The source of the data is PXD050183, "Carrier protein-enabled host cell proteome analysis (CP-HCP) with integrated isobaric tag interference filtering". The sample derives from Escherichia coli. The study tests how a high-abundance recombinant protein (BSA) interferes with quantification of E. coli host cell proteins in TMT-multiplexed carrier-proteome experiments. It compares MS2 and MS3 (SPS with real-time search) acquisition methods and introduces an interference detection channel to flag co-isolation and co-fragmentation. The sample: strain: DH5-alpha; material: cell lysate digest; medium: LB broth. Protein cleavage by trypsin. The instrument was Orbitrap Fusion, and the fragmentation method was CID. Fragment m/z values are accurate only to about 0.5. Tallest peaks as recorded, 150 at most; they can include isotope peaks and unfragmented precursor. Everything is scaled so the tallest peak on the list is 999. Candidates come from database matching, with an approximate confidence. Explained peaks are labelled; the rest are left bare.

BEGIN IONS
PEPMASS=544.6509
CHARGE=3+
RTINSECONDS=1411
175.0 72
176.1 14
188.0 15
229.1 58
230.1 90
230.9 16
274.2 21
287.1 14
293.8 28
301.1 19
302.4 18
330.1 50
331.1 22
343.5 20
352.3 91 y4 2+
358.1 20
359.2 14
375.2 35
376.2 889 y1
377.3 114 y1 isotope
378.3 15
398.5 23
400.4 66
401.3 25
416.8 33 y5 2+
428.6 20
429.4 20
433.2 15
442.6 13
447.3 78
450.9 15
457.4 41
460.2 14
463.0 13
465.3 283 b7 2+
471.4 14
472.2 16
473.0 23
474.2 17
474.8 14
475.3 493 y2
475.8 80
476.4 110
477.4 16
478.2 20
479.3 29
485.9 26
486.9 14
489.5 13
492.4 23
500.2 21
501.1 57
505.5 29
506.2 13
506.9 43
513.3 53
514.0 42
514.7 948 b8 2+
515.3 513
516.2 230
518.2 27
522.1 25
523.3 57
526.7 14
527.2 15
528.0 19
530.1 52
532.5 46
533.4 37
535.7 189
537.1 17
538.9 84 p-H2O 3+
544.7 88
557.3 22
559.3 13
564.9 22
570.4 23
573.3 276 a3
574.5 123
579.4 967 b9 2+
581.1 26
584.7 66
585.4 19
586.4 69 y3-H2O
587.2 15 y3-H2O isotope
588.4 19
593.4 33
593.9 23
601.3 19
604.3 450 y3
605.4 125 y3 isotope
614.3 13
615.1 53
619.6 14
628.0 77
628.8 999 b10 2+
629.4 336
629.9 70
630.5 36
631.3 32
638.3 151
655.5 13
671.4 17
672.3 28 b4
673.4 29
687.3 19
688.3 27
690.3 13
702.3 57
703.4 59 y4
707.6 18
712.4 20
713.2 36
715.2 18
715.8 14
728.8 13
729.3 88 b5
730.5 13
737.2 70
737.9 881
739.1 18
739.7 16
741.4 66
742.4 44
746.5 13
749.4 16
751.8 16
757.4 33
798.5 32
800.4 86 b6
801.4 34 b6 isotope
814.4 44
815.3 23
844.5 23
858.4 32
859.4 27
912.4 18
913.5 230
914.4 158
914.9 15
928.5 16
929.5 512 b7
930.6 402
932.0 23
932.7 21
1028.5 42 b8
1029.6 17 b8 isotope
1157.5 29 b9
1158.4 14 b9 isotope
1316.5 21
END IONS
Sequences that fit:
  (+229.16)-LEEAGAEVEVK(+229.16) (99%)
Mods: a TMT 6/10/11-plex tag on the N-terminus and a TMT 6/10/11-plex tag on K11 | Theoretical neutral mass: 1630.9183 Da | Error: +7.7 ppm | Bonds covered: 7 of 10 | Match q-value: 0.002 | Protein match: Large ribosomal subunit protein bL12 (rplL, P0A7K4) | Protein's organism: Escherichia coli | Neutral mass: 1630.931 Da | Cleavage: one end was not made by the enzyme